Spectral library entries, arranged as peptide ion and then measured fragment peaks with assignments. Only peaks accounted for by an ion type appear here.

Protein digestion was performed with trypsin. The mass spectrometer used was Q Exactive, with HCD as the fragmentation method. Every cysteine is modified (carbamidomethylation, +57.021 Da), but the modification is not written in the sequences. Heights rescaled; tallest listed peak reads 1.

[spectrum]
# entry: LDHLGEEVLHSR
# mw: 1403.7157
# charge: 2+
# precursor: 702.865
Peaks
110.071 [0.87] immonium H
112.087 [0.08] immonium R-NH3
175.118 [0.56] y1
223.154 [0.25] int. HL-CO
225.097 [0.06] int. HS
251.149 [0.27] int. HL
253.093 [0.20] int. DH
262.151 [0.20] y2
300.155 [0.08] int. LGE
338.180 [0.06] a3
348.165 [0.35] b3-H2O
366.176 [0.91] b3
399.208 [0.11] y3
451.263 [0.10] a4
479.257 [0.05] b4
512.292 [0.11] y4
588.807 [0.15] y10²⁺
611.363 [0.14] y5
665.320 [0.06] b6
740.407 [0.15] y6
909.441 [0.05] y8-NH3
926.466 [1.00] y8
1039.550 [0.34] y9
Est. probability: 0.99

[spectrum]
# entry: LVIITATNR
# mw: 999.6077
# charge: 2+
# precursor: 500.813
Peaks
72.081 [0.24] immonium V
74.060 [0.05] immonium T
86.096 [1.00] immonium L/I
158.092 [0.06] y1-NH3
175.119 [0.17] y1
185.165 [0.51] a2
187.144 [0.06] int. IT-CO
197.129 [0.06] int. IT-H2O
199.181 [0.13] int. II-CO
213.160 [0.38] b2
215.139 [0.06] int. IT
227.175 [0.04] int. II
326.244 [0.04] b3
390.208 [0.03] y3
461.247 [0.04] y4
562.295 [0.23] y5
675.378 [0.12] y6
788.464 [0.08] y7
Est. probability: 0.99